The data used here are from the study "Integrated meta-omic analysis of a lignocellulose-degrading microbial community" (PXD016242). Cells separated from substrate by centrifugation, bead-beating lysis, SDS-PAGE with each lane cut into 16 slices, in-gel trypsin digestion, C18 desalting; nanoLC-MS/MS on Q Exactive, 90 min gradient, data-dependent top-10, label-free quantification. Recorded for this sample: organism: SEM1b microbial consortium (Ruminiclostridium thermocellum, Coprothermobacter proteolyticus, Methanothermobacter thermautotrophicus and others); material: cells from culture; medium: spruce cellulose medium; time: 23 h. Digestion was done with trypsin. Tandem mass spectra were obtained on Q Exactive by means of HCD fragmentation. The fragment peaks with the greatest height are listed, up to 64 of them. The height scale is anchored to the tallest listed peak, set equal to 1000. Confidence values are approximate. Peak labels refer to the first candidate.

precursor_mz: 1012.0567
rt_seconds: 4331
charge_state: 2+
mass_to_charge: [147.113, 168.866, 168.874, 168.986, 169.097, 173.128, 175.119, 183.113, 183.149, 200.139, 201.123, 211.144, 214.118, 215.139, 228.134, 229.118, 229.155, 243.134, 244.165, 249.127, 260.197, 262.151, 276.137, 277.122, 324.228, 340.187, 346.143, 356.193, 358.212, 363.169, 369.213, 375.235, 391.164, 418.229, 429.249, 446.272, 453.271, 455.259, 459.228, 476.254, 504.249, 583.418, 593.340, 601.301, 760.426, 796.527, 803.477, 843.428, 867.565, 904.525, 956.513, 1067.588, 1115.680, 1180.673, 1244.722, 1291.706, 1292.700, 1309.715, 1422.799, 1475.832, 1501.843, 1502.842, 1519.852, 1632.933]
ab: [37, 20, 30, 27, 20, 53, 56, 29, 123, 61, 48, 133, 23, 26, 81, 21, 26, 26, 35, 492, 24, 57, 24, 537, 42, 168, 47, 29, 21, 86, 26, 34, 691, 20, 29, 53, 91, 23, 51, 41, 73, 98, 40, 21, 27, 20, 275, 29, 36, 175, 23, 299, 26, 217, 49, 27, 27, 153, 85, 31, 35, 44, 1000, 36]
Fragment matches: 175.119: y1+, 262.151: y2+, 375.235: y3+, 446.272: y4+, 593.340: y5+, 803.477: y7+, 904.525: y8+, 1067.588: y9+, 1180.673: y10+, 1309.715: y11+, 1422.799: y12+, 1519.852: y13+, 760.426: y13++, 1632.933: y14+, 277.122: b2+, 391.164: b3+, 504.249: b4+, 601.301: b5+, 843.428: b7+, 956.513: b8+, 358.212: y3-NH3+, 429.249: y4-NH3+, 1291.706: y11-H2O+, 1292.700: y11-NH3+, 1501.843: y13-H2O+, 249.127: a2+, 363.169: a3+, 476.254: a4+, 173.128: internal-IS-CO, 183.113: internal-IS-H2O, 183.149: internal-LP-CO, 200.139: internal-LN-CO, 201.123: internal-IS, 211.144: internal-LP, 215.139: internal-LE-CO, 228.134: internal-LN, 243.134: internal-LE, 324.228: internal-LPL, 340.187: internal-PLE, 453.271: internal-LPLE, 1502.842: y13-H2O+ 13C
Rank 1: M[Dioxidation]LNLPLELYTPIFAISR
Match confidence: fairly high
Also possible: none found
Chemical formula: C94H151N21O26S | Calculated monoisotopic mass: 2022.0860 Da | Mass error: +6.4 ppm | Explained intensity: 88% | Bond coverage: 14 of 16 | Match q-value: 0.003 | Protein match: Citrate synthase (Cthe_3027, A3DJU4) | Organism: Acetivibrio thermocellus | Observed mass: 2022.099 Da